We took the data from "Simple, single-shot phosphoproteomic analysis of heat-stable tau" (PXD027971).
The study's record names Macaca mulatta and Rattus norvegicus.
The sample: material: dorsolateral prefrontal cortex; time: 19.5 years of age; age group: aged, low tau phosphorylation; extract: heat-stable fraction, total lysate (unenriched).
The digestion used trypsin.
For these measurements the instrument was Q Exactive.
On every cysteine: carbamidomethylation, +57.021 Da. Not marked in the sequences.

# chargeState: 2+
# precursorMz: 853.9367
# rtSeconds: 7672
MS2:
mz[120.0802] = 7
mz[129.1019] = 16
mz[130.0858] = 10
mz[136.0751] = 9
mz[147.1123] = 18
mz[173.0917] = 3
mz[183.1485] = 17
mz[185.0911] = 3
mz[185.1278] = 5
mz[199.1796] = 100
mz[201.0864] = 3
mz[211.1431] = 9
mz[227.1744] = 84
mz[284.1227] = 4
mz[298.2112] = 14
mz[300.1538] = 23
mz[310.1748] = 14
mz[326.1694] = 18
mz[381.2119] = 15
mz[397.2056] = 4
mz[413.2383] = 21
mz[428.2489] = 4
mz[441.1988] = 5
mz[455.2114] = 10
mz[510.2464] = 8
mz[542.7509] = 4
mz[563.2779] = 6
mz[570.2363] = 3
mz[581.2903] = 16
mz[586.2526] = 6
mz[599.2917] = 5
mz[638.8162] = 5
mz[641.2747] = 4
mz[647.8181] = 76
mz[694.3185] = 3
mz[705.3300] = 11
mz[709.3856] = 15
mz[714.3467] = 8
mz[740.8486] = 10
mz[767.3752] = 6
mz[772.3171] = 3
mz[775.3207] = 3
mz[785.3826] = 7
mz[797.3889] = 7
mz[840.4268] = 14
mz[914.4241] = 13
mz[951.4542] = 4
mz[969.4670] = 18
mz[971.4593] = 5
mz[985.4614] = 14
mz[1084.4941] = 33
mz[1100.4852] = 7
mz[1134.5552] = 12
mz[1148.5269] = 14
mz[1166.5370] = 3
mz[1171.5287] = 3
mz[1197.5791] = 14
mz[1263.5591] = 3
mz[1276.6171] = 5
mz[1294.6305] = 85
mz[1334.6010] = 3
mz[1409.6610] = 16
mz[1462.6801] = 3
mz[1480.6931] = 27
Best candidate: ILADPLDEMKAEAYK (high, 99%)
Elemental formula: C76H123N17O25S; Monoisotopic mass: 1705.8597 Da; Error: -0.5 ppm; Explained intensity: 86%; Bond coverage: 13 of 14; Measured neutral mass: 1705.859 Da; Order not shown by the fragments: A11-E12
Assignments:
199.1796	a2
1294.6305	y11
227.1744	b2
647.8181	y11^2
1084.4941	y9
1480.6931	y13
300.1538	internal-LAD
413.2383	b4
147.1123	y1
326.1694	internal-DPL
969.4670	y8
183.1485	internal-PL-28
581.2903	y5
129.1019	y1-18
1409.6610	y12
709.3856	y6
381.2119	y3
1197.5791	y10
298.2112	b3
310.1748	y2
840.4268	y7
705.3300	y12^2
740.8486	y13^2
455.2114	internal-PLDE
130.0858	y1-17
211.1431	internal-PL
136.0751	Y immonium
714.3467	internal-PLDEMK
797.3889	y14^2
586.2526	internal-PLDEM
563.2779	y5-18
599.2917	y10^2
185.1278	internal-LA
638.8162	y11-18^2
1276.6171	y11-18
441.1988	internal-DPLD
397.2056	internal-LADP
284.1227	internal-ADP
951.4542	y8-18
542.7509	y9^2
1462.6801	y13-18
201.0864	internal-AE
173.0917	internal-AE-28